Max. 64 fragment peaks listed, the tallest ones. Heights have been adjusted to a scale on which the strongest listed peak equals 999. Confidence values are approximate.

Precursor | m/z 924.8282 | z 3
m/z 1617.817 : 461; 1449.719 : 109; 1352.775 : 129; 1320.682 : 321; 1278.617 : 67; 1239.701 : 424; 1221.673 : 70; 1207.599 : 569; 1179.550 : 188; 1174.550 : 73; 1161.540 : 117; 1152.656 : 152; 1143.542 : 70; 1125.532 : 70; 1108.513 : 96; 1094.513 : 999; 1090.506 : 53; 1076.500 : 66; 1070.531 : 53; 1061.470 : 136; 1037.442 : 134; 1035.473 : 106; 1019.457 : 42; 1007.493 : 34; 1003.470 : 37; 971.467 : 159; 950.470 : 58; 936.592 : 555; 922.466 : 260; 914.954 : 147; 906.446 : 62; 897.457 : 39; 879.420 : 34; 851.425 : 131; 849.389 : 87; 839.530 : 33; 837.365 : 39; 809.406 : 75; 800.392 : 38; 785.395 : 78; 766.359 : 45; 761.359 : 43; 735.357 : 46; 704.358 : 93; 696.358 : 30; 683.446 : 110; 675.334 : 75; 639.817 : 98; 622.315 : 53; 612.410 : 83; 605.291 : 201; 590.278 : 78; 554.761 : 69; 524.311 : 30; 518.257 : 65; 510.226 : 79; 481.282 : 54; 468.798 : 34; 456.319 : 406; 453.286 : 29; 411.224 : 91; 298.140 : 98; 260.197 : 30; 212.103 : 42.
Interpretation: ASALSSSSTSSAAAVAAISDTPGVAGVPVIK
Match probability: 90%
Elemental formula: C118H202N32O44; Calculated mass: 2771.4553 Da; Precursor error: +2.7 ppm; Share of listed intensity explained: 31%; Bond coverage: 12 of 30; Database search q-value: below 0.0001; Stretches of unproven order: A1-A13, D20-T21, G23-V24, G26-V27, P28-V29, I30-K31
Peaks accounted for:
y10: 936.592
y13: 1239.701
y4: 456.319
b14: 1179.550
y12: 1152.656
y14: 1352.775
b14-H2O: 1161.540
y7: 683.446
b13: 1108.513
y6: 612.410
b15: 1278.617
b13-H2O: 1090.506
b12-H2O: 1019.457
b3-H2O: 212.103
y10^2: 468.798
y9: 839.530
y2: 260.197
Likely interfering peptide: QTPAELLGDAFVSGEGQK, charge 2, m/z 923.97; its peaks: y5 518.257, y6 605.291, y7 704.358, y8 851.425, y9 922.466, y11 1094.513, y12 1207.599, y13 1320.682, y14 1449.719, y16 1617.817

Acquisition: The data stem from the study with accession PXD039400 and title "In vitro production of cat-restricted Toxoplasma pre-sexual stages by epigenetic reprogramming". Species listed for the study: Homo sapiens and Toxoplasma gondii RH. The sample: strain: RH AP2XII-1 mAID / AP2XI-2 mAID; material: infected human foreskin fibroblast cells; genotype: AP2XII-1 and AP2XI-2 conditional double knockdown (auxin-inducible degron); treatment: indole-3-acetic acid (AP2 depletion); time: 48 h; medium: DMEM with 10% fetal bovine serum. Protease used: trypsin. The data come from Q Exactive HF.